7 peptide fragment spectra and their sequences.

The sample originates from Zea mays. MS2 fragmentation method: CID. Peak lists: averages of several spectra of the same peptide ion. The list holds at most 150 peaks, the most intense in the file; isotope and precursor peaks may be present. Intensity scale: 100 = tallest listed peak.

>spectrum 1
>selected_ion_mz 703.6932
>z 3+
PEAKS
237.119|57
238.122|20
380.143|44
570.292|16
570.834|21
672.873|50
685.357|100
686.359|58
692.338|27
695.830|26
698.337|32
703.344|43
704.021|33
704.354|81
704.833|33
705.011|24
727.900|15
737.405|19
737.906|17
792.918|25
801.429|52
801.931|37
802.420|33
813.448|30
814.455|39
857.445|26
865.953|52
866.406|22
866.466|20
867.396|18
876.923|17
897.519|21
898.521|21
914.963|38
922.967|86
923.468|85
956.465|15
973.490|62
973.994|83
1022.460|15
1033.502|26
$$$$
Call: YTDQEQGFTLLKPASWPK (probable)
Monoisotopic mass: 2108.0579 Da
Share of listed intensity explained: 57%
Order not fixed by the main ion series: E5-Q6, G7-F8, T9-L11, P13-K18
Matched peaks: 237.119 = a(2)+ | 238.122 = a(2)+ iso1 | 380.143 = b(3)+ | 570.292 = y(5)-H2O+ | 570.834 = y(10)++ | 672.873 = y(12)++ | 685.357 = y(6)+ | 686.359 = y(6)+ iso1 | 727.900 = y(13)-H2O++ | 792.918 = y(14)-NH3++ | 801.429 = y(14)++ | 801.931 = y(14)++ iso1 | 802.420 = y(14)++ iso2 | 813.448 = y(7)+ | 922.967 = y(16)++ | 923.468 = y(16)++ iso1 | 973.490 = y(17)++ | 973.994 = y(17)++ iso1

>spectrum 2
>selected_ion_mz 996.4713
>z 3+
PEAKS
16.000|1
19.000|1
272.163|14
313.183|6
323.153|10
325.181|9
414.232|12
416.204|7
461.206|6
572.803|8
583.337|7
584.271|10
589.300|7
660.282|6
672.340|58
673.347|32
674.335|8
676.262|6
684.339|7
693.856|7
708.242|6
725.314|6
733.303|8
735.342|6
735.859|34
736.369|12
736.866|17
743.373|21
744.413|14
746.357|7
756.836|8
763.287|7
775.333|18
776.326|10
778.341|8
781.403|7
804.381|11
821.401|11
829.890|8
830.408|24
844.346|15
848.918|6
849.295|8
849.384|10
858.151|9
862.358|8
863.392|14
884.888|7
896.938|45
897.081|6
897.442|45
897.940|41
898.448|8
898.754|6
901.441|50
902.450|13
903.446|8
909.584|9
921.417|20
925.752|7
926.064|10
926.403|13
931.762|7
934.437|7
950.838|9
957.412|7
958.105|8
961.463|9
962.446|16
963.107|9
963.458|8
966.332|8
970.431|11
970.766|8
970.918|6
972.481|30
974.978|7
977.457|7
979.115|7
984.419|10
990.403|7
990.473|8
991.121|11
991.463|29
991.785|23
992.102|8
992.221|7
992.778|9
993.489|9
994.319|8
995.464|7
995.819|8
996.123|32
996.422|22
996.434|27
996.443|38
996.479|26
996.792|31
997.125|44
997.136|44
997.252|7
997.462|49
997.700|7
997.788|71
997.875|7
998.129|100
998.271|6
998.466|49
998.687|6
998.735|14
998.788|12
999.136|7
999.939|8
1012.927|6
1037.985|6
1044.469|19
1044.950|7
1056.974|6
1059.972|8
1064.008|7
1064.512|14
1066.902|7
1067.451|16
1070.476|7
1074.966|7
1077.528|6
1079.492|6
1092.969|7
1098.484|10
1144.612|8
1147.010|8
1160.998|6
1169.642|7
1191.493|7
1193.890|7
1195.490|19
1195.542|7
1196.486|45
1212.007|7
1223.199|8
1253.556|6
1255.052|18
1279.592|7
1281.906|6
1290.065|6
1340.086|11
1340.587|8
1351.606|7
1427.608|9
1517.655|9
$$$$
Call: TWSWDVSGFEPPQPATTQAASAPTAMPR (probable)
Monoisotopic mass: 2986.3920 Da
Share of listed intensity explained: 36%
Order not fixed by the main ion series: T1-D5, G8-F9, P11-Q13, P14-Q18, P23-M26, P27-R28
Matched peaks: 272.163 = y(2)+ | 672.340 = y(6)+ | 673.347 = y(6)+ iso1 | 676.262 = b(5)+ | 735.859 = y(15)++ | 736.369 = y(15)++ iso1 | 736.866 = y(15)++ iso2 | 743.373 = y(7)+ | 775.333 = b(6)+ | 776.326 = b(6)+ iso1 | 830.408 = y(8)+ | 844.346 = b(7)-H2O+ | 862.358 = b(7)+ | 896.938 = y(18)++ | 897.442 = y(18)++ iso1 | 897.940 = y(18)++ iso2 | 898.448 = y(18)++ iso3 | 901.441 = y(9)+ | 902.450 = y(9)+ iso1 | 903.446 = y(9)+ iso2 | 961.463 = y(19)++ | 972.481 = y(10)+ | 996.443 = prec+++ | 996.792 = prec+++ iso1 | 997.125 = prec+++ iso2 | 997.136 = prec+++ iso2 | 997.462 = prec+++ iso3 | 1195.490 = b(10)+ | 1517.655 = b(13)+

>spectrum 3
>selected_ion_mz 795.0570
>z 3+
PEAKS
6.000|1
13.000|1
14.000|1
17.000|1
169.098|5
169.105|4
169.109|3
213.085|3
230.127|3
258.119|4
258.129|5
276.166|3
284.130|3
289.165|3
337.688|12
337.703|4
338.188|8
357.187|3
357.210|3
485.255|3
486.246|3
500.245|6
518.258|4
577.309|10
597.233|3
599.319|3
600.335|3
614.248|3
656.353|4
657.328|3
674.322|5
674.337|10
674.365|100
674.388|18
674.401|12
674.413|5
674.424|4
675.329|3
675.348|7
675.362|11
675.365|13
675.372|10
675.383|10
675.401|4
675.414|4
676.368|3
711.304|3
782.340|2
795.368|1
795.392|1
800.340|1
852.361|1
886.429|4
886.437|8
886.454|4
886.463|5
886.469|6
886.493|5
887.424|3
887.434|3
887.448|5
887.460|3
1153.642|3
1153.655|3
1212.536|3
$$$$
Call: WAVELPDASSSSPAVPDPPGFTR (probable)
Monoisotopic mass: 2382.1492 Da
Share of listed intensity explained: 47%
Order not fixed by the main ion series: W1-A2, P6-S12, P13-V15, P16-D17, P19-F21, T22-R23
Matched peaks: 169.098 = internal PA | 213.085 = internal PD | 230.127 = a(2)+ | 258.119 = b(2)+ | 276.166 = y(2)+ | 289.165 = y(5)++ | 337.688 = y(6)++ | 338.188 = y(6)++ iso1 | 357.187 = b(3)+ | 486.246 = b(4)+ | 500.245 = internal PPGFT | 577.309 = y(5)+ | 599.319 = b(5)+ | 656.353 = y(6)-H2O+ | 657.328 = y(6)-NH3+ | 674.365 = y(6)+ | 886.437 = y(8)+ | 1153.642 = y(11)+ | 1212.536 = b(12)-H2O+

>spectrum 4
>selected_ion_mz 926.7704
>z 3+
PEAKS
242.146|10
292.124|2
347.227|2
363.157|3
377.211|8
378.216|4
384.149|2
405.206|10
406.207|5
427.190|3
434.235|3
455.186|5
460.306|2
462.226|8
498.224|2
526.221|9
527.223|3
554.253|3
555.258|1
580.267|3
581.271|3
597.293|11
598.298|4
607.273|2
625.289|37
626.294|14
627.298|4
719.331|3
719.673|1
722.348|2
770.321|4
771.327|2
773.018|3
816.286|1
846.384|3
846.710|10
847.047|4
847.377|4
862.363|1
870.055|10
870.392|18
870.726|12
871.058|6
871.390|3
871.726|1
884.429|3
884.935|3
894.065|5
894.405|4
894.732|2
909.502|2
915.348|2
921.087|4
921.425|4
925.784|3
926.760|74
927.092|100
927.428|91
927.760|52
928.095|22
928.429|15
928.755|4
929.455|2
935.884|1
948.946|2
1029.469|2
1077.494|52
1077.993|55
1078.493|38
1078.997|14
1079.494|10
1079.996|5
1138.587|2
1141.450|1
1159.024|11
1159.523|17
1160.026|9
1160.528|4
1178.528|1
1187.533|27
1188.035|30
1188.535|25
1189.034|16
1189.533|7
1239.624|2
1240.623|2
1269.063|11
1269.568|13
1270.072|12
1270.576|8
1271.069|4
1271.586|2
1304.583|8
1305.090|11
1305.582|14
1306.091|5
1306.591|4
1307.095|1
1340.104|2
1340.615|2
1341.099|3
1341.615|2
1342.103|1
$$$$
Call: VAAYGYPC[Carbamidomethyl]EEYHVTTEDGYILSLK (confident)
Monoisotopic mass: 2777.2894 Da
Share of listed intensity explained: 86%
Order not fixed by the main ion series: E10-V13, T15-E16, D17-I20, S22-K24
Matched peaks: 242.146 = b(3)+ | 292.124 = internal AYG | 347.227 = y(3)+ | 363.157 = internal AAYG | 377.211 = a(4)+ | 378.216 = a(4)+ iso1 | 384.149 = internal YGY | 405.206 = b(4)+ | 406.207 = b(4)+ iso1 | 434.235 = a(5)+ | 455.186 = internal AYGY | 460.306 = y(4)+ | 462.226 = b(5)+ | 597.293 = a(6)+ | 598.298 = a(6)+ iso1 | 607.273 = b(6)-H2O+ | 625.289 = b(6)+ | 626.294 = b(6)+ iso1 | 627.298 = b(6)+ iso2 | 722.348 = b(7)+ | 770.321 = b(13)++ | 816.286 = internal PC[Carbamidomethyl]EEYH | 846.384 = y(21)+++ | 862.363 = b(15)-H2O++ | 870.055 = y(22)+++ | 870.392 = y(22)+++ iso1 | 870.726 = y(22)+++ iso2 | 871.058 = y(22)+++ iso3 | 884.429 = y(15)++ | 884.935 = y(15)++ iso1 | 921.087 = prec-NH3+++ | 921.425 = prec-NH3+++ iso1 | 926.760 = prec+++ | 927.092 = prec+++ iso1 | 927.428 = prec+++ iso2 | 927.760 = prec+++ iso3 | 935.884 = b(16)++ | 948.946 = y(16)++ | 1077.494 = y(18)++ | 1077.993 = y(18)++ iso1 | 1078.493 = y(18)++ iso2 | 1078.997 = y(18)++ iso3 | 1138.587 = y(10)+ | 1159.024 = y(19)++ | 1159.523 = y(19)++ iso1 | 1160.026 = y(19)++ iso2 | 1160.528 = y(19)++ iso3 | 1178.528 = y(20)-H2O++ | 1187.533 = y(20)++ | 1188.035 = y(20)++ iso1 | 1188.535 = y(20)++ iso2 | 1189.034 = y(20)++ iso3 | 1239.624 = y(11)+ | 1240.623 = y(11)+ iso1 | 1269.063 = y(21)++ | 1269.568 = y(21)++ iso1 | 1270.072 = y(21)++ iso2 | 1270.576 = y(21)++ iso3 | 1304.583 = y(22)++ | 1305.090 = y(22)++ iso1 | 1305.582 = y(22)++ iso2 | 1306.091 = y(22)++ iso3 | 1340.104 = y(23)++ | 1340.615 = y(23)++ iso1 | 1341.099 = y(23)++ iso2 | 1341.615 = y(23)++ iso3

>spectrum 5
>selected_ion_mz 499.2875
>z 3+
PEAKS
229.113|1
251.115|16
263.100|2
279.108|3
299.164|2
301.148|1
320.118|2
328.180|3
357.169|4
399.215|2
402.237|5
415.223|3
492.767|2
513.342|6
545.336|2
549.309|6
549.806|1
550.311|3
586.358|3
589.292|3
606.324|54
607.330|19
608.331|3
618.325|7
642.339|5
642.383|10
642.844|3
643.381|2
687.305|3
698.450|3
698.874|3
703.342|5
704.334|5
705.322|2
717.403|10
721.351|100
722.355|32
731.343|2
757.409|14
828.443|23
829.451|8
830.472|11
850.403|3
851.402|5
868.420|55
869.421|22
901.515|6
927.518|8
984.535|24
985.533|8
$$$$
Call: VLDAIGVADELRPK (confident)
Monoisotopic mass: 1494.8406 Da
Share of listed intensity explained: 27%
Order not fixed by the main ion series: L11-K14
Matched peaks: 328.180 = b(3)+ | 357.169 = internal DAIG | 399.215 = b(4)+ | 492.767 = y(9)++ | 513.342 = y(4)+ | 549.309 = y(10)++ | 549.806 = y(10)++ iso1 | 618.325 = b(12)-NH3++ | 642.339 = y(12)++ | 642.383 = y(5)+ | 642.844 = y(12)++ iso1 | 643.381 = y(5)+ iso1 | 698.874 = y(13)++ | 757.409 = y(6)+ | 828.443 = y(7)+ | 829.451 = y(7)+ iso1 | 927.518 = y(8)+ | 984.535 = y(9)+ | 985.533 = y(9)+ iso1

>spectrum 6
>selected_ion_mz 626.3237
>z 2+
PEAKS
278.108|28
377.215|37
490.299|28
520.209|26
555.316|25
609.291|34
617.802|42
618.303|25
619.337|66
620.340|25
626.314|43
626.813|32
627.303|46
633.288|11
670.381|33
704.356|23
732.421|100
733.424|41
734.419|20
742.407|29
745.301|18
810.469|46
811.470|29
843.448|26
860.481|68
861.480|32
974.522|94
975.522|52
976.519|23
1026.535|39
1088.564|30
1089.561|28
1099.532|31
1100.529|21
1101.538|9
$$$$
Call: YNNQLELMVK (confident)
Monoisotopic mass: 1250.6329 Da
Share of listed intensity explained: 71%
Order not fixed by the main ion series: M8-K10
Matched peaks: 278.108 = b(2)+ | 377.215 = y(3)+ | 490.299 = y(4)+ | 520.209 = b(4)+ | 617.802 = prec-NH3++ | 618.303 = prec-NH3++ iso1 | 619.337 = y(5)+ | 620.340 = y(5)+ iso1 | 626.314 = prec++ | 626.813 = prec++ iso1 | 633.288 = b(5)+ | 732.421 = y(6)+ | 733.424 = y(6)+ iso1 | 734.419 = y(6)+ iso2 | 745.301 = b(6)-NH3+ | 843.448 = y(7)-NH3+ | 860.481 = y(7)+ | 861.480 = y(7)+ iso1 | 974.522 = y(8)+ | 975.522 = y(8)+ iso1 | 976.519 = y(8)+ iso2 | 1088.564 = y(9)+ | 1089.561 = y(9)+ iso1

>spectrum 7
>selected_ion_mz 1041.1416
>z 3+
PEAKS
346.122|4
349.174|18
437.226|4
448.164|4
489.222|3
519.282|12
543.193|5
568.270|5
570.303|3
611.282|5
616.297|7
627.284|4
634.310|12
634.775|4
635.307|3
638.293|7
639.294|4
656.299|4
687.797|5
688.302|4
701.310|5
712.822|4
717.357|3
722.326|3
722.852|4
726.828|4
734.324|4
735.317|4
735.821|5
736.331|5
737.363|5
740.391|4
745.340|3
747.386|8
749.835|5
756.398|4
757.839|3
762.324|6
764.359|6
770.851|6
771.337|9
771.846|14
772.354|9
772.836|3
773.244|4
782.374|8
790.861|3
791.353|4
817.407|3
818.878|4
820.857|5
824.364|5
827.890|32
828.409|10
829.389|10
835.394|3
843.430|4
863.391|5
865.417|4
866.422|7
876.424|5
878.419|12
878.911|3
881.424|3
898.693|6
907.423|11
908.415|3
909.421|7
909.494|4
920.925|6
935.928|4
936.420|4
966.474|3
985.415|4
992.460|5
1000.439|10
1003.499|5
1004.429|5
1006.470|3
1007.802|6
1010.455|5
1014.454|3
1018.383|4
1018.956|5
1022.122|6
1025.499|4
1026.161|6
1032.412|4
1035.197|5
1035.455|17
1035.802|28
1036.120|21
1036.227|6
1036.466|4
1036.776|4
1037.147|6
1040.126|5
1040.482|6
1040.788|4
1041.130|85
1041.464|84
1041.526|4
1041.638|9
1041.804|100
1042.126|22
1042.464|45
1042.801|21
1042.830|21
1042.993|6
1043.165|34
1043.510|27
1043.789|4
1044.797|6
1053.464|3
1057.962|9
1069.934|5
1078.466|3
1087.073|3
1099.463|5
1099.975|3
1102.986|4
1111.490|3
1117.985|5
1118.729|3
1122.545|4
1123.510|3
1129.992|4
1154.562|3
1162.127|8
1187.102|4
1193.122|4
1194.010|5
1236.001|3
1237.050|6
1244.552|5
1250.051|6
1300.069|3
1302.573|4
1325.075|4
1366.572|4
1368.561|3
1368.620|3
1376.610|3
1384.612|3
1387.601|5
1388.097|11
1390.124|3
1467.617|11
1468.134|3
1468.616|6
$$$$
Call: WHLSNVQTWC[Carbamidomethyl]SAALTDENTC[Carbamidomethyl]LDGLSSR (confident)
Monoisotopic mass: 3120.4029 Da
Share of listed intensity explained: 53%
Order not fixed by the main ion series: W1-L3, S4-N5, C10-A12, N18-T19, G23-L24, S25-R27
Matched peaks: 346.122 = internal TDE | 349.174 = y(3)+ | 437.226 = b(3)+ | 448.164 = internal TWC[Carbamidomethyl] | 519.282 = y(5)+ | 568.270 = b(9)-NH3++ | 616.297 = y(6)-H2O+ | 634.310 = y(6)+ | 635.307 = y(6)+ iso1 | 638.293 = b(5)+ | 639.294 = b(5)+ iso1 | 726.828 = b(12)-H2O++ | 734.324 = y(13)++ | 735.821 = b(12)++ | 736.331 = b(12)++ iso1 | 737.363 = b(6)+ | 747.386 = y(7)+ | 762.324 = b(13)-H2O++ | 771.337 = b(13)++ | 771.846 = b(13)++ iso1 | 772.354 = b(13)++ iso2 | 790.861 = y(14)++ | 791.353 = y(14)++ iso1 | 818.878 = b(14)-H2O++ | 827.890 = b(14)++ | 865.417 = b(7)+ | 878.419 = b(15)++ | 878.911 = b(15)++ iso1 | 907.423 = y(8)+ | 908.415 = y(8)+ iso1 | 935.928 = b(16)++ | 936.420 = b(16)++ iso1 | 966.474 = b(8)+ | 985.415 = y(18)++ | 1000.439 = b(17)++ | 1035.455 = prec-NH3+++ | 1035.802 = prec-NH3+++ iso1 | 1036.120 = prec-NH3+++ iso2 | 1036.466 = prec-NH3+++ iso3 | 1041.130 = prec+++ | 1041.464 = prec+++ iso1 | 1041.804 = prec+++ iso2 | 1042.126 = prec+++ iso3 | 1069.934 = y(19)-NH3++ | 1078.466 = y(19)++ | 1099.463 = b(19)-NH3++ | 1099.975 = b(19)-NH3++ iso1 | 1236.001 = b(21)-NH3++ | 1244.552 = b(21)++ | 1366.572 = y(12)+ | 1467.617 = y(13)+ | 1468.616 = y(13)+ iso1